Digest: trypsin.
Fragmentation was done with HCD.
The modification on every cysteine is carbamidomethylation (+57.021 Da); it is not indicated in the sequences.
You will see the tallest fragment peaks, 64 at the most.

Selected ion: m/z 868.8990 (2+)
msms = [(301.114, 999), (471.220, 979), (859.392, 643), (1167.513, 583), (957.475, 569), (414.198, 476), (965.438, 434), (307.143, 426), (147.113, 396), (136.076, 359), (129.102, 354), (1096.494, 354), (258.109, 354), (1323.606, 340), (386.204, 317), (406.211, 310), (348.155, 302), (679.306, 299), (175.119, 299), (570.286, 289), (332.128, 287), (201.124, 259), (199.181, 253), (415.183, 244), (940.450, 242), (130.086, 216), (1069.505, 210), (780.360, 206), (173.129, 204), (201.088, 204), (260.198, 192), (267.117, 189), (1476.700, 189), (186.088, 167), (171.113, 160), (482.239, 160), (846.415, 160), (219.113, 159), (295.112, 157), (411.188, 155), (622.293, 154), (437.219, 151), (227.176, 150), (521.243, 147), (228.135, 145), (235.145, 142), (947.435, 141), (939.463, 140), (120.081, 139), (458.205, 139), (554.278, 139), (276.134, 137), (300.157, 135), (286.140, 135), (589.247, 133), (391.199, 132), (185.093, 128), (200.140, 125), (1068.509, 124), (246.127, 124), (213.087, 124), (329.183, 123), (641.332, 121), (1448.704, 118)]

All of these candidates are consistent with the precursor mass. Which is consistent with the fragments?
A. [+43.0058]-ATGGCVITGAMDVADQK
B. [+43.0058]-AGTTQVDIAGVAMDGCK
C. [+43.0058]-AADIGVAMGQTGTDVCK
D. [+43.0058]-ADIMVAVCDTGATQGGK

It is C, [+43.0058]-AADIGVAMGQTGTDVCK.

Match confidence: high
Peak labels:
y1-H2O: 129.10
y1-NH3: 130.09
y1: 147.11
internal-IG: 171.11
b2: 186.09
internal-GVA: 228.14
internal-DIG: 286.14
internal-ADI: 300.16
b3: 301.11
y2: 307.14
a4: 386.20
y3: 406.21
b4: 414.20
b5: 471.22
y4: 521.24
b6: 570.29
y5: 622.29
b7: 641.33
y6: 679.31
y7: 780.36
y9-H2O: 947.44
y9: 965.44
y11: 1167.51
y13: 1323.61